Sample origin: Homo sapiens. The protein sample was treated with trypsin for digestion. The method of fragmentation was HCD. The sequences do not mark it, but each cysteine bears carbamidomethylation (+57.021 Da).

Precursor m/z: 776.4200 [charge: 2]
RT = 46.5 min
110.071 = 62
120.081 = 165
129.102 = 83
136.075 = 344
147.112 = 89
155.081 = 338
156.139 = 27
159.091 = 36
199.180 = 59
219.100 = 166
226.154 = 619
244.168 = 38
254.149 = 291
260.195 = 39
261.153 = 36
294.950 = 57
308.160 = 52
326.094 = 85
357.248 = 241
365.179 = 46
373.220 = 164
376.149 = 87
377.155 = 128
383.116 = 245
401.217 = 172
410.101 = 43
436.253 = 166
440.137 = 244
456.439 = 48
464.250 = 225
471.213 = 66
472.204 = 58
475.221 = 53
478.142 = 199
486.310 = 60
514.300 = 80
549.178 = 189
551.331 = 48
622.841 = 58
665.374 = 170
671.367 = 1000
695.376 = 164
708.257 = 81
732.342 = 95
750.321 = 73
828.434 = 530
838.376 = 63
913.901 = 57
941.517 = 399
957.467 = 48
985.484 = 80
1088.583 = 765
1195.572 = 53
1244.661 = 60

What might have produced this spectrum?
{"(-17.03)-QVPGVFLYNGHPIK": 0.99}

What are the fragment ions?
* 147.112 = y1 +K
* 260.195 = y2 +I
* 357.248 = y3 +P
* 551.331 = y5 +GH
* 665.374 = y6 +N
* 828.434 = y7 +Y
* 941.517 = y8 +L
* 1088.583 = y9 +F
* 1244.661 = y11 +GV
* 622.841 = y11(2+)
* 671.367 = y12(2+) +P
* 308.160 = b3 +(-17.03)-QVP
* 365.179 = b4 +G
* 464.250 = b5 +V
* 1195.572 = b11
* 129.102 = y1-18
* 436.253 = a5
* 155.081 = int PG
* 254.149 = int VPG
* 401.217 = int PGVF
* 514.300 = int PGVFL
* 110.071 = imm H
* 120.081 = imm F
* 136.075 = imm Y

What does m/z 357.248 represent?
m/z 357.248 is identified as y3, representing the last 3 residues (PIK), charge 1+.